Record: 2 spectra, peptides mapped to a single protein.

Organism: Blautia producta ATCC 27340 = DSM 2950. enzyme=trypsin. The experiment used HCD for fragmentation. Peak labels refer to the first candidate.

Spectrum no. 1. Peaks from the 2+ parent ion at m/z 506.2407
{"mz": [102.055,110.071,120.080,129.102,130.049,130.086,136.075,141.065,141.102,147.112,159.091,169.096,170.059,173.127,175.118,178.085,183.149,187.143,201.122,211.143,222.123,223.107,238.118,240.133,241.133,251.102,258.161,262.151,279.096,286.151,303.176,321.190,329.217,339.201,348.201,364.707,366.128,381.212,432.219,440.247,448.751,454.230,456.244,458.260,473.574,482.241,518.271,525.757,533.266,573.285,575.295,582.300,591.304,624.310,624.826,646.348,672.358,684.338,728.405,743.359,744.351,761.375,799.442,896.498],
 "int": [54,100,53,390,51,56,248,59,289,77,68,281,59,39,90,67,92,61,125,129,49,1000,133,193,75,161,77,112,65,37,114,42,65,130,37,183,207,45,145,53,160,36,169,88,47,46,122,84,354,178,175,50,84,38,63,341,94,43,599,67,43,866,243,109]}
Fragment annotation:
| m/z | ion |
|---|---|
| 175.118 | y1 |
| 303.176 | y3 |
| 432.219 | y4 |
| 533.266 | y5 |
| 646.348 | y6 |
| 761.375 | y7 |
| 251.102 | b2 |
| 366.128 | b3 |
| 286.151 | y3-17 |
| 743.359 | y7-18 |
| 744.351 | y7-17 |
| 223.107 | a2 |
| 102.055 | imm E |
| 136.075 | imm Y |
Assignment: SYDLTEGAR (99%)

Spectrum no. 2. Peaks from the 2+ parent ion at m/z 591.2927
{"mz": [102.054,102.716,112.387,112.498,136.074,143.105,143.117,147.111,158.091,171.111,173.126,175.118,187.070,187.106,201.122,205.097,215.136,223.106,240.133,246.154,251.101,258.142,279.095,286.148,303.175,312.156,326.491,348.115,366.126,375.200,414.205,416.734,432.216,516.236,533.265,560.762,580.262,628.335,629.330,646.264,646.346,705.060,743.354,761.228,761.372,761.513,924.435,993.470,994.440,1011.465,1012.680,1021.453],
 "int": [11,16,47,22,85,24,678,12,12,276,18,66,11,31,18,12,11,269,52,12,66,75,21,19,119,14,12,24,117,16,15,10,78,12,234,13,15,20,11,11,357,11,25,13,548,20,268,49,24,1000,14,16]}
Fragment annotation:
| m/z | ion |
|---|---|
| 175.118 | y1 |
| 246.154 | y2 |
| 303.175 | y3 |
| 432.216 | y4 |
| 533.265 | y5 |
| 646.346 | y6 |
| 761.372 | y7 |
| 924.435 | y8 |
| 1011.465 | y9 |
| 171.111 | b2 |
| 258.142 | b3 |
| 158.091 | y1-17 |
| 286.148 | y3-17 |
| 414.205 | y4-18 |
| 516.236 | y5-17 |
| 628.335 | y6-18 |
| 994.440 | y9-17 |
| 240.133 | b3-18 |
| 143.117 | a2 |
| 187.070 | int. EG |
| 187.106 | int. VS |
| 215.136 | int. LT |
| 223.106 | int. SY-28 |
| 251.101 | int. SY |
| 279.095 | int. YD |
| 348.115 | int. SYD-18 |
| 366.126 | int. SYD |
| 102.054 | imm E |
| 136.074 | imm Y |
Assignment: AVSYDLTEGAR (99%)

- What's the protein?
  Cold-shock protein (GXM18_07700, A0ABX6J5K1).

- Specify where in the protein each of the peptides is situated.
  AVSYDLTEGAR (46-56), SYDLTEGAR (48-56).

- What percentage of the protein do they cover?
  The peptides include 11 of the 66 residues of the protein (17%).